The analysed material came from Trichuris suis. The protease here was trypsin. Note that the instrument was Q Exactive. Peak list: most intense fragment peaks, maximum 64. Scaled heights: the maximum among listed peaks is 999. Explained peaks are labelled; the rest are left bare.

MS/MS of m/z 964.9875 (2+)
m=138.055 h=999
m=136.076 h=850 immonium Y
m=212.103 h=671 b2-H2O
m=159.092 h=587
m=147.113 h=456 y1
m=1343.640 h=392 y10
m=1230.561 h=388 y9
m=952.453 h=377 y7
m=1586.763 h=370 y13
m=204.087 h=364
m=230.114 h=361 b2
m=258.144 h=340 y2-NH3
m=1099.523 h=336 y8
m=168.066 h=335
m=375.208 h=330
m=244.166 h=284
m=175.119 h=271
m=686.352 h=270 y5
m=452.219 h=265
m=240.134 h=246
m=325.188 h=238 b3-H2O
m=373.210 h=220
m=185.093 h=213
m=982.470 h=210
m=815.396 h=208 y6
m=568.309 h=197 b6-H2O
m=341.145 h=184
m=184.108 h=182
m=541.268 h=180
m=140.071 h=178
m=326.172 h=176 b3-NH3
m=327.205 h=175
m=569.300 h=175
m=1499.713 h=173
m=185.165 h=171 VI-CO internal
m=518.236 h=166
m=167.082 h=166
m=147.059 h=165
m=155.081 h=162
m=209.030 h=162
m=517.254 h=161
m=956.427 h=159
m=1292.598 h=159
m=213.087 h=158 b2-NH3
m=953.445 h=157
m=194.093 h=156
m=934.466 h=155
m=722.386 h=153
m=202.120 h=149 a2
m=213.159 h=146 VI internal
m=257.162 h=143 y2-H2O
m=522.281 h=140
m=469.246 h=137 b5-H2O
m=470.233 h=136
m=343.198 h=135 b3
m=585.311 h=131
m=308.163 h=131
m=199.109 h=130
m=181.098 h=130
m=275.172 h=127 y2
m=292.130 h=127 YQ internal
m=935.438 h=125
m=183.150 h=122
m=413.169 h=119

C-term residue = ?
Lysine (K)

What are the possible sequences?
QTISGVIMFHETFYQK
How sure: 0.99

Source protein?
Fructose-bisphosphate aldolase (M513_00518, A0A085MNM9), residues 103 to 118.

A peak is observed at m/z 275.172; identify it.
That's y2 at m/z 275.172, in other words the last 2 residues (QK), charge 1+.

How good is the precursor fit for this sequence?
With a calculated m/z of 964.9824, the error comes to +5.3 ppm.

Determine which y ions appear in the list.
y1, y2, y5, y6, y7, y8, y9, y10 and y13.